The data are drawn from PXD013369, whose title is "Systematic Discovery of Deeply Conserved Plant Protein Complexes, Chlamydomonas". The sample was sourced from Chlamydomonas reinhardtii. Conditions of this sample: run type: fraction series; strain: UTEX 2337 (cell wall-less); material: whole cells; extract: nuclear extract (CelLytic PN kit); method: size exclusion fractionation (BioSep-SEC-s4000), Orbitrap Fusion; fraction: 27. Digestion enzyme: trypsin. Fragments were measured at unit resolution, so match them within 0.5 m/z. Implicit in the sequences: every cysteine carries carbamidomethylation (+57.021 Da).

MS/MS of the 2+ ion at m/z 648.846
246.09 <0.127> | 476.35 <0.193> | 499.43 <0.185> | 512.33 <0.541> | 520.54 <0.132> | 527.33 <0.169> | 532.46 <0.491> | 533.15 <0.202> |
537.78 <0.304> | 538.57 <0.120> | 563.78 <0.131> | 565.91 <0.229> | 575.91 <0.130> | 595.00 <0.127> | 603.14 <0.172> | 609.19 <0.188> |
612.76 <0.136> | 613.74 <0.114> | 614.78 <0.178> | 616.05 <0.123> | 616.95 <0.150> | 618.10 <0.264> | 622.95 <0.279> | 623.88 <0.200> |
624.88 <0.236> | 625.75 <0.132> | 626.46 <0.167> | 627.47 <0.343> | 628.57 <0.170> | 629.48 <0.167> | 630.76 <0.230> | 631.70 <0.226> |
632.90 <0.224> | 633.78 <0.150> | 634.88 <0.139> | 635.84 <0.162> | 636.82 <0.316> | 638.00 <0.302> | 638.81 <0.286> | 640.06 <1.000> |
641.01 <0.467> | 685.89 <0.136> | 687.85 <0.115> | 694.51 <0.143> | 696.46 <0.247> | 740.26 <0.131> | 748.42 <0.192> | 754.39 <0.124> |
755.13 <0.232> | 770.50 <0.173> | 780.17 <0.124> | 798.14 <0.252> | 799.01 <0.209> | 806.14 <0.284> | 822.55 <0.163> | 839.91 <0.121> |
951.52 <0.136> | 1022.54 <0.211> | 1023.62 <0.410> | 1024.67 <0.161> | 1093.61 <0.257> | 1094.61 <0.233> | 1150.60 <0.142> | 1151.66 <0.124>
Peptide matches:
1. CLPRPGAGAAAAGK	99%
Modified residues: only the fixed ones
Theoretical neutral mass: 1295.6768 Da
Intensity explained: 25%
Bonds covered: 6 of 13
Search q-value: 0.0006
Protein: Uncharacterized protein (CHLRE_13g578100v5, A0A2K3D060)
Protein positions: 2114-2127
Protein's organism: Chlamydomonas reinhardtii
Observed mass: 1295.677 Da
Peaks accounted for:
a2 246.09
y12^2 512.33
b4 527.33
prec-H2O^2 640.06
y10 770.50
b10 951.52
b11 1022.54
y12 1023.62
y12 13C 1024.67
b12 1093.61
b13 1150.60
b13 13C 1151.66